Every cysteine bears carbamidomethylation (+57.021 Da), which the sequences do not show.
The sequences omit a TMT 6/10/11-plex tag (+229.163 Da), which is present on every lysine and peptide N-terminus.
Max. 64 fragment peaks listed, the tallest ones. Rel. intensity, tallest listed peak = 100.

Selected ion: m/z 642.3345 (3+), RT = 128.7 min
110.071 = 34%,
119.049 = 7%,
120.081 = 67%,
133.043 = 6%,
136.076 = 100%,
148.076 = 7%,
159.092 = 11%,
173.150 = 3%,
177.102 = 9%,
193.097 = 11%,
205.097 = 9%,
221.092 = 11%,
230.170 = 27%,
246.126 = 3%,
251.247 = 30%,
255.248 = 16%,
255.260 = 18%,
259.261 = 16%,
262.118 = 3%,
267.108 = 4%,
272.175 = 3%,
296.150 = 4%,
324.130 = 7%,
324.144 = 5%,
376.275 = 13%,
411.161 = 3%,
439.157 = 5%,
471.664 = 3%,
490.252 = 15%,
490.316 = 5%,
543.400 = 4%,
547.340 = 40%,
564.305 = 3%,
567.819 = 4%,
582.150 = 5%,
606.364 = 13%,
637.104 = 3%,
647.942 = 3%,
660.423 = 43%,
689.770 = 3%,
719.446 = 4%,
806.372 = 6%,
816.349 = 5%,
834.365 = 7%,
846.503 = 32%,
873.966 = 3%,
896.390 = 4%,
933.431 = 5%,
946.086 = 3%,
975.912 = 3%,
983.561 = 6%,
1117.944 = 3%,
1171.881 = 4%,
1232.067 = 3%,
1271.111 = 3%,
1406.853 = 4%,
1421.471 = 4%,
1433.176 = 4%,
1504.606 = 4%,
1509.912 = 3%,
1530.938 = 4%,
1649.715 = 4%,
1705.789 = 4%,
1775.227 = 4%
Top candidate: EMPCSVCLITEK, probability 0.80
Precursor neutral mass: 1923.982 Da
Interpreted peaks: 230.170: intact tag, 490.252: b2, 606.364: y3, 376.275: y1, 834.365: b5, 806.372: a5, 133.043: immonium C(cam), 933.431: b6, 816.349: b5-H2O, 719.446: y4

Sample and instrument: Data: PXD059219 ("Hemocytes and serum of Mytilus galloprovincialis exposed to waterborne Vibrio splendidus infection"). Sample source (organism): Mytilus galloprovincialis. Enzyme: trypsin. For these measurements the instrument was LTQ Orbitrap Elite.